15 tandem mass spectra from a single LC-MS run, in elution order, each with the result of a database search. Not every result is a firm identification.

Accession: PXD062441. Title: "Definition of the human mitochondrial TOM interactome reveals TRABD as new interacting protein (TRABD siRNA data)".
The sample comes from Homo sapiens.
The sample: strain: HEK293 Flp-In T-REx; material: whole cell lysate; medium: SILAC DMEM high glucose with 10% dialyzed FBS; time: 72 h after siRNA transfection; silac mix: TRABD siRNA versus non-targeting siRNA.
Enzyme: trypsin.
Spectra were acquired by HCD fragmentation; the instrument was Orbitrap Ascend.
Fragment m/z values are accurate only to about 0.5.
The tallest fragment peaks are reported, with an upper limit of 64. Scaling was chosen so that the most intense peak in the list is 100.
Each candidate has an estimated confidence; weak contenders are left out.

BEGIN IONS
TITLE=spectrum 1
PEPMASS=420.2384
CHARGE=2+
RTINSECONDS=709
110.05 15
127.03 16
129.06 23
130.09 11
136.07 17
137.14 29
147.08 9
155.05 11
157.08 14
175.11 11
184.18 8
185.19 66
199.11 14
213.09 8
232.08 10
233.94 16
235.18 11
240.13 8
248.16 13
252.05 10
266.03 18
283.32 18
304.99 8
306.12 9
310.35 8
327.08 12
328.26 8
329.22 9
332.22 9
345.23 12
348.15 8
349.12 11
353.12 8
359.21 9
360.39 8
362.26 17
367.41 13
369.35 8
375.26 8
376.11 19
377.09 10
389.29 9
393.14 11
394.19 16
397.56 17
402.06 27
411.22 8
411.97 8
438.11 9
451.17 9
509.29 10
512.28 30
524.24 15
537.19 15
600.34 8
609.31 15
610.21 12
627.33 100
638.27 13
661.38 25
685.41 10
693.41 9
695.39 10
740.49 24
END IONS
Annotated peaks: 155.05 (y1 +K[+8.0142]), 283.32 (y2 +Q), 512.28 (y4 +TQ), 627.33 (y5 +D), 740.49 (y6 +I), 213.09 (b2 +VI), 685.41 (b6), 137.14 (y1-H2O), 310.35 (b3-H2O), 185.19 (a2)
Match: VIDTQQK[+8.0142]
Certainty: very high
Chemical formula: C29[13C]6H62N8[15N]2O13
Theoretical neutral mass: 838.4640 Da
Precursor mass error: -2.1 ppm
Bond coverage: 5 of 6
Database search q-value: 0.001

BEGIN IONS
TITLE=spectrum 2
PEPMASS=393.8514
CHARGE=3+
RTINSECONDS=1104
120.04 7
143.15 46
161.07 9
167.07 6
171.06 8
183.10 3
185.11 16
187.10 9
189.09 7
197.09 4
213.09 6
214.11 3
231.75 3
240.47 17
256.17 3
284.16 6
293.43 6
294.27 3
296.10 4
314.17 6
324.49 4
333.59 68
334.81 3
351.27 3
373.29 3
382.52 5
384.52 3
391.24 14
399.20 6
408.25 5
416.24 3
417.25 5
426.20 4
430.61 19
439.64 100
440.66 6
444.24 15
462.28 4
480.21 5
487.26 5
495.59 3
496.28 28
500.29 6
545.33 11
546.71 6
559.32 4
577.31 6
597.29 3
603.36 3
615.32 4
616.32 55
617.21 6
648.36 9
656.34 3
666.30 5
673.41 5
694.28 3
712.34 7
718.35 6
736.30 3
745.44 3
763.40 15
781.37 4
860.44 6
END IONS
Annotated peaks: 185.11 (y1 +R[+10.0083]), 256.17 (y2 +A), 351.27 (y6²⁺), 546.71 (y9²⁺ +FED), 673.41 (b6), 120.04 (F immonium)
Match: SFEDPPNHAR[+10.0083]
Certainty: moderate

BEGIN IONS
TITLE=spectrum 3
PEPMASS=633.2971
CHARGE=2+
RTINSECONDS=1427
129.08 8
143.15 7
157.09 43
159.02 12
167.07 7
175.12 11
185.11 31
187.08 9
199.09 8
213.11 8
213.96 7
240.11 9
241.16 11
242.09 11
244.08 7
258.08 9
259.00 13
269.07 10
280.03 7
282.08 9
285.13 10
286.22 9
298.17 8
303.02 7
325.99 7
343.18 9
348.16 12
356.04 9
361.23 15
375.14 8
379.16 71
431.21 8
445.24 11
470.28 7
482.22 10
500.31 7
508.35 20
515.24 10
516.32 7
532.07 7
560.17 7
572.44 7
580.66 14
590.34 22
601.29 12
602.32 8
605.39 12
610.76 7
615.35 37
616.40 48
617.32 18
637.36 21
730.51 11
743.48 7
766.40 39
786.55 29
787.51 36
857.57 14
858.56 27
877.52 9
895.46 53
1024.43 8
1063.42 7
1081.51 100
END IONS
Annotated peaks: 282.08 (y2 +PR[+10.0083]), 379.16 (y3 +P), 508.35 (y4 +E), 637.36 (y5 +E), 766.40 (y6 +E), 895.46 (y7 +E), 1024.43 (y8 +E), 1081.51 (y9 +G), 242.09 (b3 +ALG), 500.31 (b5 +EE), 361.23 (y3-H2O), 877.52 (y7-H2O), 482.22 (b5-H2O), 157.09 (a2), 343.18 (a4), 601.29 (a6), 185.11 (y1 or b2)
Match: ALGEEEEEPPR[+10.0083]
Certainty: very high
Chemical formula: C46[13C]6H82N10[15N]4O22
Theoretical neutral mass: 1264.5811 Da
Precursor mass error: -1.1 ppm
Bond coverage: 8 of 10
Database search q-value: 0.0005

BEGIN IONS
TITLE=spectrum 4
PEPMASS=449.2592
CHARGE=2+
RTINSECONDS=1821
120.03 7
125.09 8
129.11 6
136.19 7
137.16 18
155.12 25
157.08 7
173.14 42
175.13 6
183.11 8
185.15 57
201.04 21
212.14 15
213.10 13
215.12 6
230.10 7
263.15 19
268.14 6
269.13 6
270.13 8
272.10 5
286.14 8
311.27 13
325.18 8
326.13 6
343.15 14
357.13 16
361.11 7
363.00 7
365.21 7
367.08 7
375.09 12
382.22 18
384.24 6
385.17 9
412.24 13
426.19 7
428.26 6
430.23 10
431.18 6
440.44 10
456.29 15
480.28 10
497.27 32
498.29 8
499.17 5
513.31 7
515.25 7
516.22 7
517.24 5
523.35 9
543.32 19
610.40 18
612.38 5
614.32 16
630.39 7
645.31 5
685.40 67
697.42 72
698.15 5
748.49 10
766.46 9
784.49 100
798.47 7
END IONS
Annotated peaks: 155.12 (y1 +K[+8.0142]), 268.14 (y2 +L), 382.22 (y3 +N), 497.27 (y4 +D), 610.40 (y5 +L), 697.42 (y6 +S), 784.49 (y7 +S), 201.04 (b2 +LS), 516.22 (b5 +SLD), 630.39 (b6 +N), 137.16 (y1-H2O), 365.21 (y3-NH3), 480.28 (y4-NH3), 766.46 (y7-H2O), 183.11 (b2-H2O), 270.13 (b3-H2O), 612.38 (b6-H2O), 173.14 (a2), 440.44 (precursor-H2O²⁺)
Match: LSSLDNLK[+8.0142]
Certainty: very high
Chemical formula: C32[13C]6H68N8[15N]2O14
Theoretical neutral mass: 896.5058 Da
Precursor mass error: -2.2 ppm
Bond coverage: 7 of 7
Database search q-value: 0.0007

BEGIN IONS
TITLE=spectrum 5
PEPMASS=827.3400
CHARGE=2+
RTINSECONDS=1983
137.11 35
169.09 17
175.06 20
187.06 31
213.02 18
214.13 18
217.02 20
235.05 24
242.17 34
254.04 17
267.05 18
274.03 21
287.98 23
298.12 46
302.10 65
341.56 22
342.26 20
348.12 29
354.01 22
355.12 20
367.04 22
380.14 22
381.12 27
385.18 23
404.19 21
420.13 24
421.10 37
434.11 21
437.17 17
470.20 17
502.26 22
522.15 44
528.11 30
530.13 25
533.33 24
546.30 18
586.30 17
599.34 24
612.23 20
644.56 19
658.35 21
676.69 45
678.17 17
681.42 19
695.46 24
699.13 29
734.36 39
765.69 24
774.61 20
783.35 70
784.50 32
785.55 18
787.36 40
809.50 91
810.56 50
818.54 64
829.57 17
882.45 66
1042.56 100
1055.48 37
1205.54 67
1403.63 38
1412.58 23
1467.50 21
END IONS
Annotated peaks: 385.18 (y3 +ETK[+8.0142]), 783.35 (y6 +TC[+57.0215]H), 882.45 (y7 +V), 1042.56 (y8 +C[+57.0215]), 1205.54 (y9 +Y), 676.69 (y10²⁺ +F), 1467.50 (y11 +D), 734.36 (y11²⁺), 187.06 (b2 +GE), 302.10 (b3 +D), 612.23 (b5 +FY), 137.11 (y1-H2O), 169.09 (b2-H2O), 274.03 (a3), 522.15 (y4 or y8²⁺), 818.54 (precursor-H2O²⁺), 784.50 (y6 iso1)
Match: GEDFYC[+57.0215]VTC[+57.0215]HETK[+8.0142]
Certainty: very high
Chemical formula: C63[13C]6H100N16[15N]2O25S2
Theoretical neutral mass: 1652.6690 Da
Precursor mass error: -2.2 ppm
Bond coverage: 7 of 12
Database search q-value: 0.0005

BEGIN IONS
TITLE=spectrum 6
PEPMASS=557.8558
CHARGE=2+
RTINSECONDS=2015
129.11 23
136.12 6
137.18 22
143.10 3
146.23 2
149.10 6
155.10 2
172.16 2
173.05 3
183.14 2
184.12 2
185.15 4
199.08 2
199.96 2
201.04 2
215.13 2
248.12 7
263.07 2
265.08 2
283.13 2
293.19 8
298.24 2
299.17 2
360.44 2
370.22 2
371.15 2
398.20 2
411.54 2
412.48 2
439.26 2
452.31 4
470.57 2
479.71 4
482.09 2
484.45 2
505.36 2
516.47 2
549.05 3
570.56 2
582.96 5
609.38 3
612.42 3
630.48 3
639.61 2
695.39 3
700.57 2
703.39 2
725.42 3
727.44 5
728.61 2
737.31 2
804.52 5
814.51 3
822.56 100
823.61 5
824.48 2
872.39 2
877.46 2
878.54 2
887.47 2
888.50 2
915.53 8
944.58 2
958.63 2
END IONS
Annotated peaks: none made
Match: unknown

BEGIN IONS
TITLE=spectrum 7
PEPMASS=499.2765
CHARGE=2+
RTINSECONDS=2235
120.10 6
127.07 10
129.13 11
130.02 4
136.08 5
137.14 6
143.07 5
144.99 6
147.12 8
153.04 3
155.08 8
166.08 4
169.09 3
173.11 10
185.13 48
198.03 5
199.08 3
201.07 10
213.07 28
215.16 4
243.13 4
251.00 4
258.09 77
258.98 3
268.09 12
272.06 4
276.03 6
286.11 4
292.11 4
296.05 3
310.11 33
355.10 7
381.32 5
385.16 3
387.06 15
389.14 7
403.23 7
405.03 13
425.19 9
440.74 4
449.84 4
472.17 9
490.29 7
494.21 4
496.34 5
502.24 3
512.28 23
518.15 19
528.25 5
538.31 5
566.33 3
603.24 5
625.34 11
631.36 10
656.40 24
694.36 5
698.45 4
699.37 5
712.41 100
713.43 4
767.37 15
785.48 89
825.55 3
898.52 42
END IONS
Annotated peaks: 155.08 (y1 +K[+8.0142]), 268.09 (y2 +I), 381.32 (y3 +I), 496.34 (y4 +D), 656.40 (y5 +C[+57.0215]), 785.48 (y6 +E), 898.52 (y7 +L), 213.07 (b2 +VL), 502.24 (b4 +EC[+57.0215]), 137.14 (y1-H2O), 767.37 (y6-H2O), 712.41 (b6-H2O), 825.55 (b7-H2O), 185.13 (a2), 713.43 (b6-H2O iso1)
Match: VLEC[+57.0215]DIIK[+8.0142]
Certainty: very high
Chemical formula: C37[13C]6H76N8[15N]2O14S
Theoretical neutral mass: 996.5405 Da
Precursor mass error: -2.1 ppm
Bond coverage: 7 of 7
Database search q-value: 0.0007

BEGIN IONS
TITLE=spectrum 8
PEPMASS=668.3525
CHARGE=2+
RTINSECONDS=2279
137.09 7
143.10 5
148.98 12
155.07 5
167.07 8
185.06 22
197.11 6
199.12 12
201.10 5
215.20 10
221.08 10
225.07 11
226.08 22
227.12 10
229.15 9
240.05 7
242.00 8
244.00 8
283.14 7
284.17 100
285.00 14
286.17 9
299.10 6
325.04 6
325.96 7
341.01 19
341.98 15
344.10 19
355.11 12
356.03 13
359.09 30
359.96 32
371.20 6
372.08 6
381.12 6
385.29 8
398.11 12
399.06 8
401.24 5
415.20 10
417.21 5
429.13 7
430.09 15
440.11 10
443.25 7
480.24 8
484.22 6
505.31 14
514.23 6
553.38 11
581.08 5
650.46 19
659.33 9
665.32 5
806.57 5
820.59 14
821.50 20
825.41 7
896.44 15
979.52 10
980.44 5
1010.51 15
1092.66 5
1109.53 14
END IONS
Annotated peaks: 155.07 (y1 +K[+8.0142]), 505.31 (y5), 665.32 (y6 +C[+57.0215]), 825.41 (y7 +C[+57.0215]), 896.44 (y8 +A), 1010.51 (y9 +N), 1109.53 (y10 +V), 137.09 (y1-H2O), 199.12 (a2), 659.33 (precursor-H2O²⁺)
Match: ILVNAC[+57.0215]C[+57.0215]PGPVK[+8.0142]
Certainty: high
Chemical formula: C51[13C]6H98N14[15N]2O16S2
Theoretical neutral mass: 1334.6930 Da
Precursor mass error: -1.9 ppm
Bond coverage: 7 of 11
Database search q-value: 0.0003

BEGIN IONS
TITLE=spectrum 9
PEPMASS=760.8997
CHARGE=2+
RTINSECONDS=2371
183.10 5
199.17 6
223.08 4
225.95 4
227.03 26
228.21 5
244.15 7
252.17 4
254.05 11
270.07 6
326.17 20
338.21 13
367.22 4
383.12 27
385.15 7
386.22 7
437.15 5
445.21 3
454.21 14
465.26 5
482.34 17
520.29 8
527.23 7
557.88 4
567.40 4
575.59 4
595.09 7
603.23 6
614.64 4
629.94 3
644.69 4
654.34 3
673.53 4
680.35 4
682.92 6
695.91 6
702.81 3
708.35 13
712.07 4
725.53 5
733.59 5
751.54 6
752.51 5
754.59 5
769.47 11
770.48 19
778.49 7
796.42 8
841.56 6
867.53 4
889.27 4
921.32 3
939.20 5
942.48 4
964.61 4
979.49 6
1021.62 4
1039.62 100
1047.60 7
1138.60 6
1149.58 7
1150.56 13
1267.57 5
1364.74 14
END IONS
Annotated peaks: 244.15 (y2 +PK), 386.22 (y4 +AA), 770.48 (y8), 841.56 (y9 +A), 942.48 (y10 +T), 1039.62 (y11 +P), 520.29 (y11²⁺), 1138.60 (y12 +V), 1267.57 (y13 +E), 1364.74 (y14 +P), 682.92 (y14²⁺), 254.05 (b2 +[+57.0215]-VP), 383.12 (b3 +E), 482.34 (b4 +V), 680.35 (b6 +PT), 751.54 (b7 +A), 227.03 (y2-NH3), 1021.62 (y11-H2O), 454.21 (a4)
Match: [+57.0215]-VPEVPTAPATDAAPK
Certainty: high
Chemical formula: C67H109N17O23
Theoretical neutral mass: 1519.7882 Da
Precursor mass error: -2.2 ppm
Bond coverage: 9 of 14
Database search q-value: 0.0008

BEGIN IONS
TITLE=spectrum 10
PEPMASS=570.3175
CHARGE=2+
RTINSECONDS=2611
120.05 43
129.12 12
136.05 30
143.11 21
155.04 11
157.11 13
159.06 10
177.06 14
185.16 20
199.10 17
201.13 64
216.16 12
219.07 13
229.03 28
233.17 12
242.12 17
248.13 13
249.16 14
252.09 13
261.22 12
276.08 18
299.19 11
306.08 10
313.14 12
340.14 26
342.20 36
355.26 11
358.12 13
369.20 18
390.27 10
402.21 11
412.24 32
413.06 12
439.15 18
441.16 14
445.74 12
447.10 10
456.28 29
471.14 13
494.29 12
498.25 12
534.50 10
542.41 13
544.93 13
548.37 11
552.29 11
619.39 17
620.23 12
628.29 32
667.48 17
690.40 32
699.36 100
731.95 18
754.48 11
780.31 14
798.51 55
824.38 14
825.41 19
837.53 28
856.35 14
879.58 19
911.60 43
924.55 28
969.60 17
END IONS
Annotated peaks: 185.16 (y1 +R[+10.0083]), 242.12 (y2 +G), 313.14 (y3 +A), 412.24 (y4 +V), 628.29 (y6 +TD), 699.36 (y7 +A), 798.51 (y8 +V), 911.60 (y9 +L), 456.28 (y9²⁺), 229.03 (b2 +DI), 342.20 (b3 +L), 441.16 (b4 +V), 494.29 (b5-H2O), 201.13 (a2), 413.06 (y4 iso1)
Match: DILVATDVAGR[+10.0083]
Certainty: very high
Chemical formula: C42[13C]6H84N10[15N]4O17
Theoretical neutral mass: 1138.6222 Da
Precursor mass error: -1.5 ppm
Bond coverage: 8 of 10
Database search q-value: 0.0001

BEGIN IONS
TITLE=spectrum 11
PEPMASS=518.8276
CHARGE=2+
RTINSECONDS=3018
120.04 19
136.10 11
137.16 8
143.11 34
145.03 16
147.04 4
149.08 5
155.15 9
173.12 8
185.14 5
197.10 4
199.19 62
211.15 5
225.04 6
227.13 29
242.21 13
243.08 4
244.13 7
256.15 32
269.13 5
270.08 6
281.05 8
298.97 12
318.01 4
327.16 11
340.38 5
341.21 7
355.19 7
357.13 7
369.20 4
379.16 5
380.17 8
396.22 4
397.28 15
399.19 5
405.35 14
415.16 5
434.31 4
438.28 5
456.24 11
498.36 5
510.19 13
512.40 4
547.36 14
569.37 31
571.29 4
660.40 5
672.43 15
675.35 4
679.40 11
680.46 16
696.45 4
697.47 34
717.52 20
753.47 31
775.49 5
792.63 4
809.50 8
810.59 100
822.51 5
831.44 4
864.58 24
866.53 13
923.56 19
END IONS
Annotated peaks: 155.15 (y1 +K[+8.0142]), 256.15 (y2 +T), 327.16 (y3 +A), 456.24 (y4 +E), 569.37 (y5 +L), 697.47 (y6 +Q), 810.59 (y7 +L), 923.56 (y8 +L), 227.13 (b2 +LL), 438.28 (y4-H2O), 679.40 (y6-H2O), 680.46 (y6-NH3), 864.58 (b8-H2O), 199.19 (a2)
Match: LLLQLEATK[+8.0142]
Certainty: very high
Chemical formula: C41[13C]6H85N9[15N]2O14
Theoretical neutral mass: 1035.6419 Da
Precursor mass error: -1.3 ppm
Bond coverage: 8 of 8
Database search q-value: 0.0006

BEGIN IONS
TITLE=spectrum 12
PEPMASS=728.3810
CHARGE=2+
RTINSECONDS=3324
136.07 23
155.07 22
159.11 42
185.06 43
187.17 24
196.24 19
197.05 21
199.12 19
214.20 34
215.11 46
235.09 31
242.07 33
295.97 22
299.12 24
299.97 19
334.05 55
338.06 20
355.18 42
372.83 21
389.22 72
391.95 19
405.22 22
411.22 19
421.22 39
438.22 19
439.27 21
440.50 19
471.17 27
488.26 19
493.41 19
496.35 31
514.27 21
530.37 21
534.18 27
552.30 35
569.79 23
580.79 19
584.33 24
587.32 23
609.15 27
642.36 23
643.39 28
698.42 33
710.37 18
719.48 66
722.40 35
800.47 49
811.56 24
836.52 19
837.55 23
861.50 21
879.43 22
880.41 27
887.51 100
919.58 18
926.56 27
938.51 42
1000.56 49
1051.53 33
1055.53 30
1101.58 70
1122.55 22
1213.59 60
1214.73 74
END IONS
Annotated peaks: 185.06 (y1 +R[+10.0083]), 496.35 (y4 +VLV), 698.42 (y6 +SD), 811.56 (y7 +L), 926.56 (y8 +D), 1055.53 (y9 +E), 1213.59 (y11 +GT), 530.37 (b5), 215.11 (a2), 719.48 (precursor-H2O²⁺)
Match: LEGTEDLSDVLVR[+10.0083]
Certainty: very high
Chemical formula: C55[13C]6H104N12[15N]4O24
Theoretical neutral mass: 1454.7492 Da
Precursor mass error: -1.2 ppm
Bond coverage: 7 of 12
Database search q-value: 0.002

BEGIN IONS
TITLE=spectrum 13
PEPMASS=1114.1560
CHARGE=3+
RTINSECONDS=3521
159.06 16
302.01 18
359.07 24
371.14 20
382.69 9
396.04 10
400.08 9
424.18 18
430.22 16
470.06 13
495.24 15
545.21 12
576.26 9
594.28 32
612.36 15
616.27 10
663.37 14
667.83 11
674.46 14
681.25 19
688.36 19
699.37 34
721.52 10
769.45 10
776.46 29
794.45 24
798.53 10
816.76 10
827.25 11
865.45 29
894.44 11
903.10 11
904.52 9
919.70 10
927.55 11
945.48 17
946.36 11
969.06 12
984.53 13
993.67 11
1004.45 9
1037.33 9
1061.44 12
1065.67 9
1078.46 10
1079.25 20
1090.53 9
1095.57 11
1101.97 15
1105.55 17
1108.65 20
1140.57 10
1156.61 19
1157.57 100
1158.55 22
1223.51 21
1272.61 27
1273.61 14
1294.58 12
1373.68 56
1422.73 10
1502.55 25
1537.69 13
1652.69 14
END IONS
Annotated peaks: 371.14 (y3 +SEK[+8.0142]), 699.37 (y6 +NDV), 798.53 (y7 +V), 945.48 (y8 +F), 1157.57 (y10 +PD), 1272.61 (y11 +D), 1373.68 (y12 +T), 1502.55 (y13 +E), 424.18 (b5), 495.24 (b6 +A), 594.28 (b7 +V), 681.25 (b8 +S), 794.45 (b9 +I), 865.45 (b10 +A), 1223.51 (b13 +QDD), 612.36 (b13²⁺), 1294.58 (b14 +A), 1422.73 (b16 +GA), 1537.69 (b17 +D), 769.45 (b17²⁺), 1652.69 (b18 +D), 827.25 (b18²⁺), 984.53 (b20²⁺ +WE), 927.55 (y8-H2O), 1140.57 (y10-NH3), 576.26 (b7-H2O), 663.37 (b8-H2O), 776.46 (b9-H2O), 1090.53 (b12-H2O or y31³⁺), 946.36 (y8 iso1), 1158.55 (y10 iso1), 1273.61 (y11 iso1)
Match: ASAGHAVSIAQDDAGADDWETDPDFVNDVSEK[+8.0142]
Certainty: very high
Chemical formula: C134[13C]6H206N36[15N]2O57
Theoretical neutral mass: 3339.4531 Da
Precursor mass error: -2.1 ppm
Bond coverage: 19 of 31
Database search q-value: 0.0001

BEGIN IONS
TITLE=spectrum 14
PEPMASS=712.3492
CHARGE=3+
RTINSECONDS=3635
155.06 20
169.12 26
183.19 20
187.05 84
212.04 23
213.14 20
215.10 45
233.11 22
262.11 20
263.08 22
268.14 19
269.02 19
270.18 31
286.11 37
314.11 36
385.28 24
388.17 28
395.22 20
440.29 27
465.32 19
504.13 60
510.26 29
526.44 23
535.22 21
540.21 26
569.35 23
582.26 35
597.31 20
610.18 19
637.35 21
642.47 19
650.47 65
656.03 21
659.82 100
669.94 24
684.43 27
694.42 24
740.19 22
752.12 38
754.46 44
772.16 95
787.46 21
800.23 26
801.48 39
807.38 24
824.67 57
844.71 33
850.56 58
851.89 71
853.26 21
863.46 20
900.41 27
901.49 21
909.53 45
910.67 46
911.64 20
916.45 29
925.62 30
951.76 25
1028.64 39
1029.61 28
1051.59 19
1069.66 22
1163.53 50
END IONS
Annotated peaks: 155.06 (y1 +K[+8.0142]), 270.18 (y2 +D), 440.29 (y4 +GI), 650.47 (y6 +PI), 752.12 (y14²⁺), 801.48 (y15²⁺ +V), 851.89 (y16²⁺ +T), 925.62 (y17²⁺ +F), 215.10 (b2 +DV), 286.11 (b3 +A), 187.05 (a2)
Match: DVAFTVGEGEDHDIPIGIDK[+8.0142]
Certainty: high
Chemical formula: C87[13C]6H143N21[15N]2O34
Theoretical neutral mass: 2134.0310 Da
Precursor mass error: -2.4 ppm
Bond coverage: 9 of 19
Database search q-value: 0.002

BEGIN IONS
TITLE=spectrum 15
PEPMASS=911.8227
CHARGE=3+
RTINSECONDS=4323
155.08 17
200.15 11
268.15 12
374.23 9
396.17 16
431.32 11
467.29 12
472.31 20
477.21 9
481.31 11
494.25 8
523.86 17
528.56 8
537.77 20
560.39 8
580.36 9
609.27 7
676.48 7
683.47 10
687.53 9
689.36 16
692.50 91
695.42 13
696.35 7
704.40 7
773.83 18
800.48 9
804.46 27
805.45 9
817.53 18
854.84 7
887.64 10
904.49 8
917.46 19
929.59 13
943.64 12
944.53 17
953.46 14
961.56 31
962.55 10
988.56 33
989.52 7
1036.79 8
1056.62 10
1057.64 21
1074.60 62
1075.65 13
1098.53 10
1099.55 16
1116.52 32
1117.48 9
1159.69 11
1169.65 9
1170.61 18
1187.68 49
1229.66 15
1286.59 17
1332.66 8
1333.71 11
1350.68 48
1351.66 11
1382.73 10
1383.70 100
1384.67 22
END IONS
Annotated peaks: 155.08 (y1 +K[+8.0142]), 268.15 (y2 +L), 431.32 (y3 +Y), 560.39 (y4 +E), 689.36 (y5 +E), 804.46 (y6 +D), 917.46 (y7 +L), 988.56 (y8 +A), 1116.52 (y9 +Q), 1229.66 (y10 +L), 1286.59 (y11 +G), 1383.70 (y12 +P), 692.50 (y12²⁺), 773.83 (y13²⁺ +Y), 494.25 (b4), 704.40 (b6 +PL), 817.53 (b7 +L), 904.49 (b8 +S), 961.56 (b9 +G), 481.31 (b9²⁺), 1074.60 (b10 +L), 537.77 (b10²⁺), 1187.68 (b11 +L), 1350.68 (b12 +Y), 1098.53 (y9-H2O), 1099.55 (y9-NH3), 683.47 (y12-H2O²⁺), 477.21 (b4-NH3), 944.53 (b9-NH3), 1056.62 (b10-H2O), 1057.64 (b10-NH3), 1169.65 (b11-H2O), 1170.61 (b11-NH3), 1332.66 (b12-H2O), 1333.71 (b12-NH3), 200.15 (a2), 1159.69 (a11), 800.48 (b7-NH3 or b15-H2O²⁺), 805.45 (y6 iso1), 962.55 (b9 iso1), 989.52 (y8 iso1), 1075.65 (b10 iso1), 1117.48 (y9 iso1), 1351.66 (b12 iso1), 1384.67 (y12 iso1)
Match: QVEHPLLSGLLYPGLQALDEEYLK[+8.0142]
Certainty: very high
Chemical formula: C120[13C]6H197N27[15N]2O38
Theoretical neutral mass: 2732.4516 Da
Precursor mass error: -2.0 ppm
Bond coverage: 19 of 23
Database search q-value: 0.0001